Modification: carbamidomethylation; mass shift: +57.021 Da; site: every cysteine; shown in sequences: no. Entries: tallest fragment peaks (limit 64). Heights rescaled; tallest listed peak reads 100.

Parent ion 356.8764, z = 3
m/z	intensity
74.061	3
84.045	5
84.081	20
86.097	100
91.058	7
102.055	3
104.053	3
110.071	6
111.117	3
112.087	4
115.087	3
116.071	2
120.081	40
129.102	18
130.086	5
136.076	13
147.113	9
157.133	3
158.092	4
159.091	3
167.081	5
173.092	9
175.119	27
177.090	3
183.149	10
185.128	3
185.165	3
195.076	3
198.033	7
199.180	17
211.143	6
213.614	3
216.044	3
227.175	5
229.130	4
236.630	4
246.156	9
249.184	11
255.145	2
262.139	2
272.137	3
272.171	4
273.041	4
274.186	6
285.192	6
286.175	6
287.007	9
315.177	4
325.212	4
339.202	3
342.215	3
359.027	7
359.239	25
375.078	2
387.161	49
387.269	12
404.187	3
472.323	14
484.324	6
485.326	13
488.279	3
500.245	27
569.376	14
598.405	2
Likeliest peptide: RDDIPLLAR
Match probability: 0.99
Mods: none
Formula: C46H81N15O14
Precursor mass error: -1.3 ppm
Intensity explained: 54%
Bonds covered: 7 of 8
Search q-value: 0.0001
Measured neutral mass: 1067.607 Da
Annotation: immonium L/I 86.097; b3 387.161; y1 175.119; b4 500.245; y3 359.239; internal LL-28 199.180; y4 472.323; y5 569.376; internal IP-28 183.149; y2 246.156; y5^2 285.192; internal IP 211.143; internal LL 227.175; y1-17 158.092; immonium R-17 112.087; y2-17 229.130; b2 272.137; internal LA-28 157.133; y3-17 342.215; internal LA 185.128

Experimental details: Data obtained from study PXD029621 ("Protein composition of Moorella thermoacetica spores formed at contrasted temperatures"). Organism(s): Moorella thermoacetica ATCC 39073. Recorded for this sample: strain: ATCC 39073; material: spores; treatment: sporulation at 55 °C; medium: meat liver agar; extract: total spore protein extract. The peptides result from digestion with trypsin. How were the spectra acquired? On Exactive Plus, using HCD.